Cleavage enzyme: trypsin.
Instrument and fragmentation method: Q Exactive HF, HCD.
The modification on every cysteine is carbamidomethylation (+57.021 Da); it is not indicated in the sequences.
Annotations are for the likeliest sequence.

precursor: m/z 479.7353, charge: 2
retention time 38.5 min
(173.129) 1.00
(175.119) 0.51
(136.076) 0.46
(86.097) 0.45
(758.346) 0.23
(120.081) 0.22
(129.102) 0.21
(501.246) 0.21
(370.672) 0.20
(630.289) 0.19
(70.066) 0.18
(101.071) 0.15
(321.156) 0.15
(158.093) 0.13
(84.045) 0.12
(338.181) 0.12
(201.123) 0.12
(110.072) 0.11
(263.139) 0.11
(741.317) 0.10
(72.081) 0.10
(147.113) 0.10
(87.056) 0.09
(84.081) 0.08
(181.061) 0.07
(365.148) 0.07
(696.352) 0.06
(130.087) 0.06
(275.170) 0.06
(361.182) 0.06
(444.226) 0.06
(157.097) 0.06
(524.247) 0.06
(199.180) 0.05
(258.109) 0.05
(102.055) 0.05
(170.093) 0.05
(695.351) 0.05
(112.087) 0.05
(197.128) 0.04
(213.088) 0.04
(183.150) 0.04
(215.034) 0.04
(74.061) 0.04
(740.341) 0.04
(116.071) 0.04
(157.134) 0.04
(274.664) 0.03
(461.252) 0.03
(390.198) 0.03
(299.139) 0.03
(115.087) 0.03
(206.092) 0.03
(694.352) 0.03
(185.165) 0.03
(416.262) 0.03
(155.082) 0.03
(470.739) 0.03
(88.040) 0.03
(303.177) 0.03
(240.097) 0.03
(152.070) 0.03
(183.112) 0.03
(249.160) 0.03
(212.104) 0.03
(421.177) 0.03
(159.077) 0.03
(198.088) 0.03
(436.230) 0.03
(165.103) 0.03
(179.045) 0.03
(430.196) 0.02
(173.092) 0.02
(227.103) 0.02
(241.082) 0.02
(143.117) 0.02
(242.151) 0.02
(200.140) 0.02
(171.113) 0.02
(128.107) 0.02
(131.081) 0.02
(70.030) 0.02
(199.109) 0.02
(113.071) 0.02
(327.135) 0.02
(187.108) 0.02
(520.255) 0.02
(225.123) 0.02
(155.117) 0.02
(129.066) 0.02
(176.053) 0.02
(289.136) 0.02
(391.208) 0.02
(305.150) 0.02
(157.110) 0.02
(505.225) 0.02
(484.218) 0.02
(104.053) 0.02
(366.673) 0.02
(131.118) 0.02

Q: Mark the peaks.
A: 175.12 [y1]; 338.18 [y2]; 501.25 [y3]; 630.29 [y4]; 758.35 [y5]; 201.12 [b2]; 157.11 [y1-H2O]; 158.09 [y1-NH3]; 321.16 [y2-NH3]; 484.22 [y3-NH3]; 740.34 [y5-H2O]; 741.32 [y5-NH3]; 370.67 [y5-H2O++]; 183.11 [b2-H2O]; 173.13 [a2]; 240.10 [QE-H2O internal]; 242.15 [LQ internal]; 258.11 [QE internal]; 299.14 [YY-CO internal]; 327.14 [YY internal]; 84.05 [E-H2O immonium]; 86.10 [L/I immonium]; 101.07 [Q immonium]; 102.06 [E immonium]; 112.09 [R-NH3 immonium]; 136.08 [Y immonium]

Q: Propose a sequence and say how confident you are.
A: SLQEYYR
Estimated probability: 0.98

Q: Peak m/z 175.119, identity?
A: That peak, m/z 175.119, is y1: the last residue (R), charge 1+.